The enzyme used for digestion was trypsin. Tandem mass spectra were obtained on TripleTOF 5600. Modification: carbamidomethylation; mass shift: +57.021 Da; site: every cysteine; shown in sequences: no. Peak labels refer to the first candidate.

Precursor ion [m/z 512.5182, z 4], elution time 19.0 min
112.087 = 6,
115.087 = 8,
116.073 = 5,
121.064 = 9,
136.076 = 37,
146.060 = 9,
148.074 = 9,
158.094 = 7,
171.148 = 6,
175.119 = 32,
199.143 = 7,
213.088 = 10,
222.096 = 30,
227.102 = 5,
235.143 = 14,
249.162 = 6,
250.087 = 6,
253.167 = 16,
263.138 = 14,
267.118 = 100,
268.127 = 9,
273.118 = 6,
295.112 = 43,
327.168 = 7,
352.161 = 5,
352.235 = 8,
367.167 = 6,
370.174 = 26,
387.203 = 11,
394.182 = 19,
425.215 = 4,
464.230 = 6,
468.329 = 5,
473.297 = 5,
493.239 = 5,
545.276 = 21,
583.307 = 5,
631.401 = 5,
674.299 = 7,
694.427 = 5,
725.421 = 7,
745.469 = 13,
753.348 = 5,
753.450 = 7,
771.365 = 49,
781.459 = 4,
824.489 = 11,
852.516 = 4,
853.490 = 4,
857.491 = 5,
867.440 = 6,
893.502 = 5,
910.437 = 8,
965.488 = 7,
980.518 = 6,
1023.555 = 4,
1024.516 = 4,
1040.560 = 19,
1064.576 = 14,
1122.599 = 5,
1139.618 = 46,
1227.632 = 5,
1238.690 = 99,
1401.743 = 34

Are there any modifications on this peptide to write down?
Yes. The peptide carries the following: oxidation on M5.

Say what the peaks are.
ion	m/z
y1	175.119
y3	387.203
y5	545.276
y6	674.299
y7	771.365
y8^2	464.230
y9	1040.560
y10	1139.618
y11	1238.690
y12	1401.743
y1-NH3	158.094
y2-NH3	273.118
y3-NH3	370.174
y7-H2O	753.348
y8-NH3	910.437
y10-NH3	1122.599
internal VV-CO	171.148
internal VV	199.143
internal PD	213.088
internal PE	227.102
internal YV-CO	235.143
internal YV	263.138
internal VVLR	468.329
Imm-R-NH3	112.087
Imm-Y	136.076

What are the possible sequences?
DVQRM[Oxidation]YVVLRPESAPDR
P(correct): 90%
Other candidates: none close

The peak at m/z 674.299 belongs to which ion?
Peak m/z 674.299 -> y6: the last 6 residues (ESAPDR), charge 1+.